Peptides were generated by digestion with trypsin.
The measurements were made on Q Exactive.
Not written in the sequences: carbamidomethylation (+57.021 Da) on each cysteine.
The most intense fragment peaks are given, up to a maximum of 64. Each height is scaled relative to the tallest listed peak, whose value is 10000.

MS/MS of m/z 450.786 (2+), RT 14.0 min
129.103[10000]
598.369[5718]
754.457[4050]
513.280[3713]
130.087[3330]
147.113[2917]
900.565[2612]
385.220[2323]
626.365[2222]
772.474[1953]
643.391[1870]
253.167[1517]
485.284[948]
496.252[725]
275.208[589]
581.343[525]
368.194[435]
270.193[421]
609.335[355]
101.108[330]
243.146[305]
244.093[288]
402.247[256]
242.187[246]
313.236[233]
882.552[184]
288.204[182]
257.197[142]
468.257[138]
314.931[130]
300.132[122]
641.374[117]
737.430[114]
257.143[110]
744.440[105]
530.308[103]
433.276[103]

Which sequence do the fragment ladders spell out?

Precursor record: m/z 450.786 | charge 2+ | neutral mass 899.557 Da.

Reading from the N-terminal end, the b series starts at a proton (1.007):
b2 270.193: +269.186 = a gap, perhaps L/I + R
b3 385.220: +115.027 = D
b4 513.280: +128.060 = Q
b5 626.365: +113.085 = L/I
b6 754.457: +128.092 = K
Beyond the last b ion, up to the whole peptide (MH+, less water): 128.10 = K

Combined: <269.186>DQLKK. These steps give only the mass of each gap. Any L could be I.

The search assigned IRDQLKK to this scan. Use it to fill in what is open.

The gap of 269.186 is IR, calculated 269.185.
Calculated mass 899.555 Da; observed 899.557 Da.

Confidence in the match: very strong, 98%
Annotation: 101.108 = immonium K; 129.103 = y1-18; 130.087 = y1-17; 147.113 = y1; 242.187 = internal-LK; 244.093 = internal-DQ; 253.167 = b2-17; 257.143 = b4(2+); 257.197 = y2-18; 270.193 = b2; 275.208 = y2; 368.194 = b3-17; 385.220 = b3; 485.284 = a4; 496.252 = b4-17; 513.280 = b4; 598.369 = a5; 609.335 = b5-17; 626.365 = b5; 737.430 = b6-17; 754.457 = b6; 900.565 = p